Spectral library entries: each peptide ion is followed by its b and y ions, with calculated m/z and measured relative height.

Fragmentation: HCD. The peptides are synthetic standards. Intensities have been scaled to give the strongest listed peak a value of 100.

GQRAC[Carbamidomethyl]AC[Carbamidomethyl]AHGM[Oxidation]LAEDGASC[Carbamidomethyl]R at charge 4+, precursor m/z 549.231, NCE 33
175.119 / 9.0 = y1
211.594 / 2.0 = y3++
247.113 / 2.0 = y4++
335.150 / 8.0 = y2
406.164 / 15.0 = b11+++
422.182 / 50.0 = y3
493.219 / 18.0 = y4
506.714 / 7.0 = b9++
535.224 / 28.0 = b10++
550.240 / 38.0 = y5
563.237 / 8.0 = y10++
608.742 / 100.0 = b11++
644.293 / 2.0 = b6
665.267 / 87.0 = y6
700.803 / 22.0 = b13++
765.324 / 8.0 = b14++
794.310 / 23.0 = y7
851.348 / 7.0 = b16++
865.347 / 2.0 = y8
875.361 / 5.0 = b8
1012.420 / 4.0 = b9

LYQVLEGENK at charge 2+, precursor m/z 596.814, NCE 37
147.113 / 19.2 = y1
261.156 / 87.3 = y2
277.155 / 42.6 = b2
390.198 / 8.5 = y3
405.213 / 38.3 = b3
447.220 / 100.0 = y4
504.282 / 6.4 = b4
576.262 / 68.1 = y5
689.346 / 95.8 = y6
788.415 / 66.0 = y7
916.473 / 27.7 = y8
1079.537 / 10.6 = y9

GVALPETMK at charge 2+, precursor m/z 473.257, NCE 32
147.113 / 10.0 = y1
157.097 / 39.0 = b2
228.134 / 48.0 = b3
278.153 / 5.0 = y2
303.152 / 12.0 = y5++
341.218 / 1.0 = b4
359.694 / 1.0 = y6++
379.201 / 19.0 = y3
508.244 / 4.0 = y4
605.296 / 100.0 = y5
718.380 / 15.0 = y6
789.417 / 43.0 = y7

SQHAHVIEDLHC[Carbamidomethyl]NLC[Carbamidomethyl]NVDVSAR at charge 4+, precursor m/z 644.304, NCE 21
216.098 / 3.0 = b2
323.680 / 4.0 = y6++
330.664 / 5.0 = b6++
333.188 / 14.0 = y3
380.701 / 3.0 = y7++
387.206 / 2.0 = b7++
432.257 / 23.0 = y4
451.728 / 2.0 = b8++
460.716 / 4.0 = y8++
509.241 / 5.0 = b9++
514.569 / 7.0 = b13+++
547.283 / 100.0 = y5
552.263 / 13.0 = b14+++
561.253 / 1.0 = b5
605.607 / 12.0 = b15+++
643.621 / 38.0 = b16+++
646.352 / 15.0 = y6
676.644 / 27.0 = b17+++
714.328 / 1.0 = b12++
714.986 / 9.0 = b18+++
741.353 / 1.0 = y19+++
760.395 / 18.0 = y7
771.349 / 10.0 = b13++
777.020 / 1.0 = b20+++
779.367 / 2.0 = y13++
787.039 / 8.0 = y20+++
827.891 / 37.0 = b14++
901.401 / 5.0 = y15++
907.907 / 23.0 = b15++
920.425 / 6.0 = y8
957.943 / 2.0 = y16++
964.928 / 62.0 = b16++
1014.462 / 5.0 = b17++
1071.976 / 5.0 = b18++

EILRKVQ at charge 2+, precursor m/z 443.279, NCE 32
147.076 / 94.0 = y1
243.134 / 22.0 = b2
246.145 / 17.0 = y2
322.216 / 9.0 = y5++
370.245 / 21.0 = b6++
374.240 / 9.0 = y3
378.758 / 25.0 = y6++
512.319 / 9.0 = b4
530.341 / 22.0 = y4
640.414 / 50.0 = b5
643.425 / 100.0 = y5
739.482 / 40.0 = b6
756.509 / 9.0 = y6

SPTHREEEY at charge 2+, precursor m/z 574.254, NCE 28
182.081 / 20.0 = y1
185.092 / 15.0 = b2
286.140 / 5.0 = b3
311.124 / 4.0 = y2
354.675 / 2.0 = b6++
419.196 / 19.0 = b7++
423.199 / 4.0 = b4
431.688 / 12.0 = y6++
482.212 / 36.0 = y7++
483.717 / 100.0 = b8++
530.738 / 52.0 = y8++
579.300 / 6.0 = b5
708.342 / 5.0 = b6
725.310 / 22.0 = y5
837.385 / 13.0 = b7
862.369 / 34.0 = y6
963.417 / 42.0 = y7
966.428 / 14.0 = b8
1060.469 / 2.0 = y8

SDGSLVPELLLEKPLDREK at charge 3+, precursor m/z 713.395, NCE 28
203.066 / 11.0 = b2
260.088 / 5.0 = b3
347.120 / 5.0 = b4
460.204 / 5.0 = b5
559.272 / 4.0 = b6
620.867 / 1.0 = y10++
677.409 / 2.0 = y11++
741.930 / 2.0 = y12++
757.420 / 8.0 = y6
790.456 / 100.0 = y13++
839.991 / 34.0 = y14++
885.515 / 4.0 = y7
896.533 / 15.0 = y15++
940.049 / 5.0 = y16++
968.559 / 18.0 = y17++
1014.558 / 3.0 = y8
1026.073 / 1.0 = y18++
1127.642 / 3.0 = y9
1240.726 / 1.0 = y10
1579.905 / 2.0 = y13

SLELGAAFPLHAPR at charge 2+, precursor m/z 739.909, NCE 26
175.119 / 2.0 = y1
201.123 / 33.0 = b2
272.172 / 21.0 = y2
330.166 / 65.0 = b3
343.209 / 25.0 = y3
419.240 / 3.0 = y7++
443.250 / 13.0 = b4
454.759 / 4.0 = y8++
480.268 / 11.0 = y4
490.277 / 5.0 = y9++
500.271 / 10.0 = b5
518.788 / 20.0 = y10++
571.309 / 16.0 = b6
575.330 / 48.0 = y11++
593.352 / 4.0 = y5
639.851 / 42.0 = y12++
642.346 / 20.0 = b7
690.405 / 100.0 = y6
696.393 / 4.0 = y13++
789.414 / 14.0 = b8
837.473 / 60.0 = y7
908.510 / 52.0 = y8
979.547 / 24.0 = y9
999.551 / 2.0 = b10
1036.569 / 79.0 = y10
1136.610 / 11.0 = b11
1149.653 / 21.0 = y11
1207.647 / 11.0 = b12
1278.695 / 6.0 = y12

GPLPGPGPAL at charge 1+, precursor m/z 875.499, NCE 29
155.081 / 1.0 = b2
300.192 / 3.0 = y3
365.218 / 1.0 = b4
422.240 / 1.0 = b5
454.266 / 25.0 = y5
511.287 / 4.0 = y6
576.314 / 5.0 = b7
608.340 / 100.0 = y7
721.424 / 4.0 = y8
744.404 / 5.0 = b9

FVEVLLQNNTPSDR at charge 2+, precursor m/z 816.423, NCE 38
175.119 / 60.0 = y1
247.144 / 98.0 = b2
290.146 / 5.0 = y2
376.187 / 100.0 = b3
474.231 / 69.0 = y4
475.255 / 26.0 = b4
575.278 / 15.0 = y5
588.339 / 5.0 = b5
689.321 / 19.0 = y6
803.364 / 40.0 = y7
931.423 / 53.0 = y8
1044.507 / 69.0 = y9
1157.591 / 49.0 = y10
1158.615 / 24.0 = b10
1256.659 / 17.0 = y11
1385.702 / 16.0 = y12

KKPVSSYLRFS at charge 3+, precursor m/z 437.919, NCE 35
106.050 / 5.0 = y1
129.102 / 16.0 = b2++
227.163 / 1.0 = b4++
253.118 / 5.0 = y2
257.197 / 5.0 = b2
261.655 / 2.0 = y4++
343.187 / 7.0 = y5++
409.219 / 34.0 = y3
453.318 / 4.0 = b4
522.303 / 100.0 = y4
528.280 / 1.0 = y9++
540.350 / 3.0 = b5
592.327 / 6.0 = y10++
627.382 / 4.0 = b6
685.367 / 47.0 = y5
772.399 / 32.0 = y6
790.446 / 1.0 = b7
859.431 / 14.0 = y7
958.499 / 1.0 = y8